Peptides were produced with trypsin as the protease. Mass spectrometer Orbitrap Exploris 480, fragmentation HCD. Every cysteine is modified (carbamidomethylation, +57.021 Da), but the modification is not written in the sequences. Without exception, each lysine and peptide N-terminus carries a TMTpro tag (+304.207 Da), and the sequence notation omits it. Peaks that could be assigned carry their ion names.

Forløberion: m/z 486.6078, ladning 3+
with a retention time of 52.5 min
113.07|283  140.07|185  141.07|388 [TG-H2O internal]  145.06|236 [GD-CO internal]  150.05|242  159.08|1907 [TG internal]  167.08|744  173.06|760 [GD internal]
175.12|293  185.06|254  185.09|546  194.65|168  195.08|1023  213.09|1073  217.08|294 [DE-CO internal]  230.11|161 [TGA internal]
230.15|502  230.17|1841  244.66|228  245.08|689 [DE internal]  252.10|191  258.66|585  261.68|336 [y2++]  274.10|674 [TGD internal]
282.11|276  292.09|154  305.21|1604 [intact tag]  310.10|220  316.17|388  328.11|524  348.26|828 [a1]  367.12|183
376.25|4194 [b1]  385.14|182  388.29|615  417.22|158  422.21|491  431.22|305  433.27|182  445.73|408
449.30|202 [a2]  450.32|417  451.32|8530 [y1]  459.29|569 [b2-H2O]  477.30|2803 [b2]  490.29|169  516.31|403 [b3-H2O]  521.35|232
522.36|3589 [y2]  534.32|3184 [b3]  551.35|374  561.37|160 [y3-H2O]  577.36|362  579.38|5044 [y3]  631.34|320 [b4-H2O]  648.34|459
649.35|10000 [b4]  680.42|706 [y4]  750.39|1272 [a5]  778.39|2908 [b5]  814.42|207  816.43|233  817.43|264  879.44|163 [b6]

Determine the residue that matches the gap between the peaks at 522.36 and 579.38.
The two peaks differ by 57.02; this matches glycine (G), residue mass 57.02.

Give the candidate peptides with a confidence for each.
ATGDETGAK 0.99

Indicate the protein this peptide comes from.
Small ribosomal subunit protein eS1 (RPS3A, P61247), residues 241 to 249.

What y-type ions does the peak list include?
y1, y2, y3 and y4.

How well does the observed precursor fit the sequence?
Using the theoretical m/z of 486.6079, one obtains an error of -0.2 ppm.